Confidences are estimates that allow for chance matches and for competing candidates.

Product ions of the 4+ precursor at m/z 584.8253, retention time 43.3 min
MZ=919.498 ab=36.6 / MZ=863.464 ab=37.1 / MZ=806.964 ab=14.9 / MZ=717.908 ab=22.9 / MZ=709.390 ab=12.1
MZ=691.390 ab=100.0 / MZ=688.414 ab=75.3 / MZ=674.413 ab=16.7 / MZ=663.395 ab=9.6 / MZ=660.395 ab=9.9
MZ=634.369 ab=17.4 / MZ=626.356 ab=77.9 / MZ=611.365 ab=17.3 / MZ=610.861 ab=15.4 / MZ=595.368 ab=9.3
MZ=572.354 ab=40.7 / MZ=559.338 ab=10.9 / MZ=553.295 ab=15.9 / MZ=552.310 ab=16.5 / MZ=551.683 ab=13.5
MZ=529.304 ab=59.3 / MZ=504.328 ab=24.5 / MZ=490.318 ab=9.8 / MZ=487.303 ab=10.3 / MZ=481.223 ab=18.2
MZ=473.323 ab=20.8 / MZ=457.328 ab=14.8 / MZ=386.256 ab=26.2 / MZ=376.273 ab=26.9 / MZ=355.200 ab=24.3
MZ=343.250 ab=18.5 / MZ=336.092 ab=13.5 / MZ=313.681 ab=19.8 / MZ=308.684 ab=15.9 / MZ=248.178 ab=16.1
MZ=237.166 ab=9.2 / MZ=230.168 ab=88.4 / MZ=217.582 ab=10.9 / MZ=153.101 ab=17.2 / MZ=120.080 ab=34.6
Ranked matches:
  (tmt)-LFSGGIDVK(tmt)PGT(ph)PPVSAR (0.99)
PTMs: a TMT 6/10/11-plex tag on the N-terminus, a TMT 6/10/11-plex tag on K9 and phosphorylation on T12 | Calculated mass: 2335.2707 Da | Bonds covered: 8 of 17 | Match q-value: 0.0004 | Organism: Danio rerio | Stretches of unproven order: S3-G4, I6-D7, V8-K9, P10-T12, P14-R18
Peak identities: {"y5": 529.304, "y6": 626.356, "y6^2": 313.681, "y9^2": 481.223, "y11^2": 709.390, "b1": 343.250, "b2": 490.318, "b4": 634.369, "b5": 691.390, "b7": 919.498, "b9^2": 688.414, "y7-98^2": 355.200, "y9-98": 863.464, "y10-98^2": 610.861, "y11-98^2": 660.395, "y12-98^2": 717.908, "b3-18": 559.338, "b12-98^2": 806.964, "a5": 663.395, "internal PGT(ph)": 336.092, "internal VK(tmt)": 457.328, "internal DVK(tmt)": 572.354, "Imm-F": 120.080, "intact tag": 230.168, "y10-98^2 isotope": 611.365}

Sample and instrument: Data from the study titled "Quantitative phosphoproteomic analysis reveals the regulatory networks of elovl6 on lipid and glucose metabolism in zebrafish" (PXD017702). The sample was prepared from Danio rerio. The study asks how loss of the fatty acid elongase elovl6 rewires lipid and glucose metabolism in zebrafish liver. Livers of wild-type and elovl6 knockout fish (three fish pooled per sample, three samples per genotype) were analysed by transcriptomics, TMT proteomics and TMT phosphoproteomics. These runs are high-pH fractions of one TMT-labelled, phosphopeptide-enriched pool holding both genotypes. Enzyme: trypsin. These are HCD spectra acquired on Q Exactive Plus.